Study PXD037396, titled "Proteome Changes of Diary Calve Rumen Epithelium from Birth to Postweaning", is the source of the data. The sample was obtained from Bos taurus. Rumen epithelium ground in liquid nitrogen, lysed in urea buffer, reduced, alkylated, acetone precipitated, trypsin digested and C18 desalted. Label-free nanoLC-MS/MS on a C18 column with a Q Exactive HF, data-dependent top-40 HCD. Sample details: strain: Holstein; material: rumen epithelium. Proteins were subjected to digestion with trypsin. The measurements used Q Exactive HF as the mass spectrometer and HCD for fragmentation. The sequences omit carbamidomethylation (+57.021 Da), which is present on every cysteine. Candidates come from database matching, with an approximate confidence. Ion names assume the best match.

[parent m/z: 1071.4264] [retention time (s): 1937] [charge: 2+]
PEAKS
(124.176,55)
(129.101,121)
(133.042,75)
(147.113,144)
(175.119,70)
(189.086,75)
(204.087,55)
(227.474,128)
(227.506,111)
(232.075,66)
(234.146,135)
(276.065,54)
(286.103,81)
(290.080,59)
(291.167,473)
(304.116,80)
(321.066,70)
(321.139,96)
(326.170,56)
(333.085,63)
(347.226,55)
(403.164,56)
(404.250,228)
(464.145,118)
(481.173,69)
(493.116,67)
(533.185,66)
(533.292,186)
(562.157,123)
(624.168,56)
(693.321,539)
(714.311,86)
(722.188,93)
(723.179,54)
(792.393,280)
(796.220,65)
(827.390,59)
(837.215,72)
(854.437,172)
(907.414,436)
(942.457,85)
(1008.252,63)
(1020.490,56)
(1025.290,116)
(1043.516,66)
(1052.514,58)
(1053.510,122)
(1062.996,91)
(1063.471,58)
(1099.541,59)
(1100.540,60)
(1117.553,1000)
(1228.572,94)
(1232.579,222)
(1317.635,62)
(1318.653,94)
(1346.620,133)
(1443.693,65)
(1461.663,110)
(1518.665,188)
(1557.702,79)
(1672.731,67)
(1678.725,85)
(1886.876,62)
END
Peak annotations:
m/z 147.113: y1+
m/z 234.146: y2+
m/z 291.167: y3+
m/z 404.250: y4+
m/z 533.292: y5+
m/z 693.321: y6+
m/z 792.393: y7+
m/z 907.414: y8+
m/z 1020.490: y9+
m/z 1117.553: y10+
m/z 1232.579: y11+
m/z 1346.620: y12+
m/z 1461.663: y13+
m/z 1518.665: y14+
m/z 1678.725: y15+
m/z 189.086: b2+
m/z 304.116: b3+
m/z 464.145: b4+
m/z 624.168: b5+
m/z 796.220: b7+
m/z 1025.290: b9+
m/z 129.101: y1-H2O+
m/z 1099.541: y10-H2O+
m/z 1100.540: y10-NH3+
m/z 286.103: b3-H2O+
m/z 1008.252: b9-NH3+
m/z 276.065: internal DC
m/z 290.080: internal CE
m/z 321.066: internal CC
m/z 326.170: internal DPI
m/z 333.085: internal CGD
m/z 403.164: internal CEI
m/z 493.116: internal DCCG
m/z 714.311: internal PIDVCE
m/z 133.042: imm(C(cam))
Shortlist:
1. STDCCGDNDPIDVCEIGSK	almost certain
PTMs: only the fixed ones
Precursor error: +1.6 ppm
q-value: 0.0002
Protein match: inorganic diphosphatase (PPA2, A0A3Q1LXA8)
Species: Bos taurus
Observed mass: 2140.838 Da
Looks chimeric with: KQTIDNSQGAYQEAFDISK/2 at m/z 1072.02, with y3+ 347.226, b10+ 1043.516, y15+ 1672.731, y17+ 1886.876